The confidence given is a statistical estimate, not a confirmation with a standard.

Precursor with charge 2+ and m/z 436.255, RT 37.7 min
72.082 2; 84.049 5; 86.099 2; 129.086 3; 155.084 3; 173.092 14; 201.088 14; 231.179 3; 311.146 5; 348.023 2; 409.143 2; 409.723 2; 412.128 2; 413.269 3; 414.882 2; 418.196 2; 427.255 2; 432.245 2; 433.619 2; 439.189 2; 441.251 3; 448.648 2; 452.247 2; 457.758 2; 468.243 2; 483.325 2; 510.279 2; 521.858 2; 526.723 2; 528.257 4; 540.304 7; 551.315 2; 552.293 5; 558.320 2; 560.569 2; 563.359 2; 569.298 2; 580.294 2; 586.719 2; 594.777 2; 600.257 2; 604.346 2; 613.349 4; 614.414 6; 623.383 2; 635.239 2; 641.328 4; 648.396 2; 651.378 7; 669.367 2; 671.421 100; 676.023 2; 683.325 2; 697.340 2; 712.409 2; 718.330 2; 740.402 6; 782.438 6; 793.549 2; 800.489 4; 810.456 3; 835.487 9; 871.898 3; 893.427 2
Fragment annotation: 231.18 = y2 +VL; 614.41 = y6; 671.42 = y7 +G; 800.49 = y8 +E; 201.09 = b2 +AE; 528.26 = b6; 641.33 = b7 +I; 740.40 = b8 +V; 483.33 = y4-17; 782.44 = y8-18; 173.09 = a2; 613.35 = a7; 712.41 = a8; 427.26 = precursor-18^2; 72.08 = imm V; 86.10 = imm L/I
Proposed peptide: AEGGGRIVL
How sure: 98%
Modifications: none; Elemental formula: C37H66N12O12; Theoretical neutral mass: 870.4923 Da; Backbone bonds with an ion: 6 of 8; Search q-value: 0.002; Taxon: Homo sapiens; Stretches of unproven order: G4-R6

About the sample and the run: Organism(s): Homo sapiens. Sample conditions: strain: LCL 721.220; material: B-lymphoblast cell line; genotype: HLA-B*44:05 W147A mutant with tapasin; extract: MHC class I immunoaffinity purified peptides, acid eluted; fraction: 4. These peptides were analyzed without prior protease digestion. Spectrometer: TripleTOF 5600.